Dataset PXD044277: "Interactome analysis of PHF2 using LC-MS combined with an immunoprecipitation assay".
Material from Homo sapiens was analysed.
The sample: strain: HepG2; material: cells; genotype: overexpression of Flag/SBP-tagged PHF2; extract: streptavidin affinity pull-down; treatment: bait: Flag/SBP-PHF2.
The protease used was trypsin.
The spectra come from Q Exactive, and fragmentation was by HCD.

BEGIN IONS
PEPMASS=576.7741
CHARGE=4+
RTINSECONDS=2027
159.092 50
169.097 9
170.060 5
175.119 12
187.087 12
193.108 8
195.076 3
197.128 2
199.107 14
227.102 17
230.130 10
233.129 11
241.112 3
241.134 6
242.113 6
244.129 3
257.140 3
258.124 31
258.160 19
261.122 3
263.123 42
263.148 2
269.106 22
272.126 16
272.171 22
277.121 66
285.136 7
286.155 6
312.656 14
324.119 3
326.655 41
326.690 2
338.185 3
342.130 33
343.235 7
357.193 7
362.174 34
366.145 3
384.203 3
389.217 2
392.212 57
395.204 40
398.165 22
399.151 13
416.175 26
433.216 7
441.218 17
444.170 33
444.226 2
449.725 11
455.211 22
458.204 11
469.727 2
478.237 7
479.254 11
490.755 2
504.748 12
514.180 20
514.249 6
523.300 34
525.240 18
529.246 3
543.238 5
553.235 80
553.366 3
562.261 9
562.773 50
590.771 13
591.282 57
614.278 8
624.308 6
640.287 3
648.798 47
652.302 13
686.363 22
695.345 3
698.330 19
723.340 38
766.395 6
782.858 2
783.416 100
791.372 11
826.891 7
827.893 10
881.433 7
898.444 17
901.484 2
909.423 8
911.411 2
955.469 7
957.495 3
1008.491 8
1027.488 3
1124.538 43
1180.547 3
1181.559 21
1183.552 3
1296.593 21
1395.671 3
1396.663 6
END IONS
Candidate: HMFHVAWVD(cam)PEDPYKGYR 0.90
Elemental formula: C107H146N28O28S | Theoretical neutral mass: 2303.0582 Da | Precursor error: +3.9 ppm | Share of listed intensity explained: 77% | Bonds covered: 16 of 17 | Protein: Acetyl-CoA carboxylase 1 (ACACA, Q13085) | Protein positions: 1732-1749 | Residues the ladder does not order: H1-M2
Ion assignments: 159.092 imm W, 175.119 y1, 199.107 int(PE-CO), 227.102 int(PE), 230.130 int(AW-CO), 233.129 int(PY-CO), 241.112 a2, 244.129 int(VD(cam)-CO), 257.140 int(FH-CO), 258.124 int(AW), 258.160 int(WV-CO), 261.122 int(PY), 269.106 b2, 272.126 int(VD(cam)), 277.121 b4++, 285.136 int(FH), 286.155 int(WV), 324.119 int(PED-H2O), 326.655 b5++, 338.185 y2, 342.130 int(PED), 357.193 int(VAW), 362.174 b6++, 384.203 int(FHV), 389.217 int(PYK), 392.212 y6++, 395.204 y3, 398.165 b3-H2O, 399.151 int(D(cam)PE), 416.175 b3, 449.725 y7++, 455.211 b7++, 458.204 int(WVD(cam)), 504.748 b8++, 514.180 int(D(cam)PED), 514.249 y8++, 523.300 y4, 525.240 a4, 553.235 b4, 562.773 y9++, 590.771 b9++, 624.308 a5, 640.287 y10-NH3++, 648.798 y10++, 652.302 b5, 686.363 y5, 695.345 a6, 698.330 y11++, 723.340 b6, 766.395 y6-NH3, 782.858 y12-NH3++, 783.416 y6, 791.372 y12++, 826.891 y13++, 898.444 y7, 909.423 b7, 1008.491 b8, 1027.488 y8, 1124.538 y9, 1180.547 b9, 1296.593 y10